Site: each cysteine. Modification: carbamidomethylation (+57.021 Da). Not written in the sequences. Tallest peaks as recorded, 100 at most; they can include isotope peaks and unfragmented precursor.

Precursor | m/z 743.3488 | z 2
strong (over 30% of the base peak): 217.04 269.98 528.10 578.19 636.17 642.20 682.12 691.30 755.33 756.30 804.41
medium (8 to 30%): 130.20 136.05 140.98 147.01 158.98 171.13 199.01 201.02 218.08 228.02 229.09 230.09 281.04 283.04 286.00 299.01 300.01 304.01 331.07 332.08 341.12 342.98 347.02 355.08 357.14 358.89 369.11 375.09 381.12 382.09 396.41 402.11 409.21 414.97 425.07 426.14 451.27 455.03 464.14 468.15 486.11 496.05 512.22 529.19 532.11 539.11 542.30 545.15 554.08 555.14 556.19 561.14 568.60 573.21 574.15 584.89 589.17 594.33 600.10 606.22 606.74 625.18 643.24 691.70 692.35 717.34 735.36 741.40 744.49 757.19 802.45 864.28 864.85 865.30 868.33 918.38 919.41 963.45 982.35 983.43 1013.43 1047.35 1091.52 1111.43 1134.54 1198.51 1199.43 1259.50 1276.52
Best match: ASESENLLNM[Oxidation]YAK
Confidence in the match: very high, 99%
PTMs: oxidation on M10; Molecular formula: C62H100N16O24S; Explained intensity: 33%; Observed mass: 1484.683 Da; Order taken from the database: A1-S2
Annotation: 147.01 y1 +K | 218.08 y2 +A | 381.12 y3 +Y | 528.10 y4 +M[Oxidation] | 642.20 y5 +N | 755.33 y6 +L | 868.33 y7 +L | 982.35 y8 +N | 1111.43 y9 +E | 1198.51 y10 +S | 158.98 b2 +AS | 375.09 b4 +ES | 201.02 y2-17 | 625.18 y5-17 | 140.98 b2-18 | 269.98 b3-18 | 357.14 b4-18 | 486.11 b5-18 | 600.10 b6-18 | 136.05 immonium Y | 643.24 y5 iso1 | 756.30 y6 iso1 | 983.43 y8 iso1 | 1199.43 y10 iso1

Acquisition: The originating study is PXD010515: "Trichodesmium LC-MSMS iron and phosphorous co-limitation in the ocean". The biological material was derived from Trichodesmium erythraeum IMS101. The digestion used trypsin. The measurements were made on Orbitrap Fusion. Fragment masses are of low resolution, good to about 0.5 m/z.